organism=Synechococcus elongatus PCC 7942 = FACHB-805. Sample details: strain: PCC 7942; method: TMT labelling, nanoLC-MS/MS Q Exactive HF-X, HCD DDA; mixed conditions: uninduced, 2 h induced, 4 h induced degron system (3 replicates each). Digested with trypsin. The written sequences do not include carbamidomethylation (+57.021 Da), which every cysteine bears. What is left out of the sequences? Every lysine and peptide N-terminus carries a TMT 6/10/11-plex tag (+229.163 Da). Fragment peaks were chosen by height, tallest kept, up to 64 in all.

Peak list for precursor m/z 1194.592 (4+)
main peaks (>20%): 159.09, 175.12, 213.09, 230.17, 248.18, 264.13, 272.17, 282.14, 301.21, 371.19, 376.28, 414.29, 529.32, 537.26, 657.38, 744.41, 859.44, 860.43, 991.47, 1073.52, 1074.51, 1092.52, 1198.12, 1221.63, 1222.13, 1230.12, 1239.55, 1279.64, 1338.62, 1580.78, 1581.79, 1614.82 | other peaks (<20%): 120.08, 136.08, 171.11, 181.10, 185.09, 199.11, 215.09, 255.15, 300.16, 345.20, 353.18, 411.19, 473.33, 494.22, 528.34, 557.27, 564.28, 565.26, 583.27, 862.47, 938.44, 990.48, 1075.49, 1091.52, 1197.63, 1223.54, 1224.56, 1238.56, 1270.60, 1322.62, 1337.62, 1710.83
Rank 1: AINESDMTM(+15.99)VPDPTTAWIDPFMKEPTLSMICTIYEPR, highly likely
Modified residues: oxidation on M9; Molecular formula: C205[13C]8H334N46[15N]2O65S5; Calculated mass: 4774.3118 Da; Cleavages seen: 16 of 36; Order taken from the database: P11-D19, P20-E24, P25-I30, C31-I33, Y34-E35
Marked peaks: 175.12 (y1) | 272.17 (y2) | 564.28 (y4) | 938.44 (y7) | 1580.78 (y13) | 1221.63 (y18^2) | 301.21 (b1) | 414.29 (b2) | 528.34 (b3) | 657.38 (b4) | 744.41 (b5) | 859.44 (b6) | 990.48 (b7) | 1091.52 (b8) | 1238.56 (b9) | 1337.62 (b10) | 255.15 (y2-17) | 583.27 (y9-17^2) | 1073.52 (b8-18) | 1074.51 (b8-17) | 282.14 (internal PTT-18) | 300.16 (internal PTT) | 371.19 (internal PTTA) | 411.19 (internal PDPT) | 557.27 (internal PTTAW) | 862.47 (internal PFMKE) | 120.08 (F immonium) | 136.08 (Y immonium) | 159.09 (W immonium) | 230.17 (tag ion) | 1222.13 (y18^2 iso1) | 1239.55 (b9 iso1) | 1581.79 (y13 iso1)